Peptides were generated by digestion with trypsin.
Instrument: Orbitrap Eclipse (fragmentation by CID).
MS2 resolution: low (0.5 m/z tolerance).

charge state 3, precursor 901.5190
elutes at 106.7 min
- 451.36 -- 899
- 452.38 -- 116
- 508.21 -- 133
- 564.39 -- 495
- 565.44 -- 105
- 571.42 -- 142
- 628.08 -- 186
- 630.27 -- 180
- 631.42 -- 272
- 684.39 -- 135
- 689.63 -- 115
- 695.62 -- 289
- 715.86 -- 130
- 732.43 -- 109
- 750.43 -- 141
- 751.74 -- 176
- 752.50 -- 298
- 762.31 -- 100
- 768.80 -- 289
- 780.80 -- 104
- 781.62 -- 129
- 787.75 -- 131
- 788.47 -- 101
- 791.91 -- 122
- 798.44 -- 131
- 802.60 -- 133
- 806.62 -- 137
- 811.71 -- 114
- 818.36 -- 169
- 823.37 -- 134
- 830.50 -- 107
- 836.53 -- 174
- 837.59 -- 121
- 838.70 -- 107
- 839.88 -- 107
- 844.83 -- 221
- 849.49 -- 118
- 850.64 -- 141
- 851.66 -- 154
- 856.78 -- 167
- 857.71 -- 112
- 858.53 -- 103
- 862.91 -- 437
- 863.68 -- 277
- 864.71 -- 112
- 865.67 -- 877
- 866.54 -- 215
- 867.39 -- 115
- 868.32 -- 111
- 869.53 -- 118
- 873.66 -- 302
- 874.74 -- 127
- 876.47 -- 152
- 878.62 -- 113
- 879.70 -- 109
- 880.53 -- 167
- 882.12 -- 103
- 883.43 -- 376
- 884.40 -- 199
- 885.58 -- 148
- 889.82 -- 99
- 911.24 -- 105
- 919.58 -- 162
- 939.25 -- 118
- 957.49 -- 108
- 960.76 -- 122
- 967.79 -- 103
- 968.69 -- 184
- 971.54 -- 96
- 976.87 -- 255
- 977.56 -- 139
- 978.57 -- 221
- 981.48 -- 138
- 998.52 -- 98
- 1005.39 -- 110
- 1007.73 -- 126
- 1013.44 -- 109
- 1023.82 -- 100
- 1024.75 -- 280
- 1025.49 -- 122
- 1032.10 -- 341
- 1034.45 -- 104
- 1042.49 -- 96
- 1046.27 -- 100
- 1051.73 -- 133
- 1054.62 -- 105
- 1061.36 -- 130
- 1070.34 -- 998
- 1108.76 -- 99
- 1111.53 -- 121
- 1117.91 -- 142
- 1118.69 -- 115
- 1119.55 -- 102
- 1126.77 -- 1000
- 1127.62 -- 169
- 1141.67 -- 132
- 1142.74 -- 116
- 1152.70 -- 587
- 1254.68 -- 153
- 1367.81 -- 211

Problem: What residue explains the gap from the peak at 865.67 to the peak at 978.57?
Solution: A difference of 112.90 is observed; it matches leucine or isoleucine (L/I), residue mass 113.08.

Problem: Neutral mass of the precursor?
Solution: The value is 2701.535 Da, the product of (m/z − 1.00728) and 3.

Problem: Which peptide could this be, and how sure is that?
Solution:
- [TMTpro]-INVPNAEVLLNNEIDWLK[TMTpro] (confidence 0.99)

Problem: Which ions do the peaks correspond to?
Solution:
451.36 y_1
452.38 y_1 isotope
564.39 y_2
565.44 y_2 isotope
628.08 b_9^2
631.42 b_3
684.39 b_10^2
732.43 y_3-H2O or b_11-H2O^2
750.43 y_3
781.62 y_10^2
798.44 b_12^2
862.91 b_13^2
865.67 y_4
866.54 y_4 isotope
919.58 b_14^2
978.57 y_5
1042.49 b_7
1070.34 b_16^2
1126.77 b_17^2
1141.67 b_8
1142.74 b_8 isotope
1254.68 b_9
1367.81 b_10

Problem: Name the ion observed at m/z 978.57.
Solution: The ion at m/z 978.57 is y_5, corresponding to the last 5 residues (IDWLK), charge 1+.